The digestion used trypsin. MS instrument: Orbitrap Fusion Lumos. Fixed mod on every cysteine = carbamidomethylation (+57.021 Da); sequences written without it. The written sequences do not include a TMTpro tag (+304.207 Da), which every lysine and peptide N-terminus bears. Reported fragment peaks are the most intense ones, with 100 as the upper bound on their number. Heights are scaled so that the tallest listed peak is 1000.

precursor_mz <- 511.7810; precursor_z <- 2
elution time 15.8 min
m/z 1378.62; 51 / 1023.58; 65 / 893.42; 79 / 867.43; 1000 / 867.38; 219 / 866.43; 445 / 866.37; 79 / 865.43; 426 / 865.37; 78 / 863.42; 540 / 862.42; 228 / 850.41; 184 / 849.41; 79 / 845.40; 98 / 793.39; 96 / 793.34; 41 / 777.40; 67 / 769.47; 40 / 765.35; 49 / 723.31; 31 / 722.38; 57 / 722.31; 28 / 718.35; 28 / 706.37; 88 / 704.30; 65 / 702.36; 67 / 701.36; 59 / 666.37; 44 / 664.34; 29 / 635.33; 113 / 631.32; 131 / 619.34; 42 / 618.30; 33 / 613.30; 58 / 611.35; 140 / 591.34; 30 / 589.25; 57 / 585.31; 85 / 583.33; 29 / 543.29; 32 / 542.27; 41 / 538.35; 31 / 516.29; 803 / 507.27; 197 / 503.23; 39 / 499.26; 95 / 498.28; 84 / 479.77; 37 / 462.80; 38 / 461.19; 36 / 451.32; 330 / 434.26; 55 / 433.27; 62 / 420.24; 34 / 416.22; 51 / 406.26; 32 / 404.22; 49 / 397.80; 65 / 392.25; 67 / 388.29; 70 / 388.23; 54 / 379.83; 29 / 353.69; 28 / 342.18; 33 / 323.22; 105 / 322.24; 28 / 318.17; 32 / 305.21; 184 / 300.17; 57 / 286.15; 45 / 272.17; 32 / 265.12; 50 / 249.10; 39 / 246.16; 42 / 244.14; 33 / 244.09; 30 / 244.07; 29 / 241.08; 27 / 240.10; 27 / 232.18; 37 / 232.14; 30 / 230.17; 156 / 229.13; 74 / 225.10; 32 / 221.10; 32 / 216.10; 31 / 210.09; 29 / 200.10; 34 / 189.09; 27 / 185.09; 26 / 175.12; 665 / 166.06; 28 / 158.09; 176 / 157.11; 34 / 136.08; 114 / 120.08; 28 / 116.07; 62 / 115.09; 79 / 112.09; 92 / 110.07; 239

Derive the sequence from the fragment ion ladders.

Given a precursor m/z of 511.7810 and a charge of 2+, the neutral mass equals 1021.547 Da.

y ladder, starting at 19.018 for water plus a proton, read from the C-terminus:
y1 175.12: +156.10 = R
y2 246.16: +71.04 = A
y4 388.23: +142.07 = perhaps A + A
y5 516.29: +128.06 = Q
y6 631.32: +115.03 = perhaps D
From: last y ion; to: whole peptide (MH+); difference: 391.23 = S with the terminal +304.21

We read the b series from the N-terminus, starting from a proton (1.007):
b1 392.25: +391.24 = S with the terminal +304.21
b2 507.27: +115.02 = perhaps D
b3 635.33: +128.06 = Q
b4 706.37: +71.04 = A
b5 777.40: +71.03 = A
The whole peptide (MH+ - H2O) lies 227.14 above the last b ion, matching a gap (could be A + R, or L/I + N, or Q + V, in either order)

What the steps support is S[115.02]QAAAR; they leave the rest open.

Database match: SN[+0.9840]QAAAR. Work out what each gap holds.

- N[+0.9840]: calculated 115.027, observed 115.02
Peptide mass: 1021.548 Da (calculated).

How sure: very strong
Fragment annotation: 175.12 [y1]; 246.16 [y2]; 388.23 [y4]; 516.29 [y5]; 631.32 [y6]; 392.25 [b1]; 507.27 [b2]; 635.33 [b3]; 706.37 [b4]; 777.40 [b5]; 157.11 [y1-H2O]; 158.09 [y1-NH3]; 229.13 [y2-NH3]; 300.17 [y3-NH3]; 499.26 [y5-NH3]; 618.30 [b3-NH3]; 342.18 [int(QAAA)]; 112.09 [R-NH3 immonium]; 305.21 [tag ion]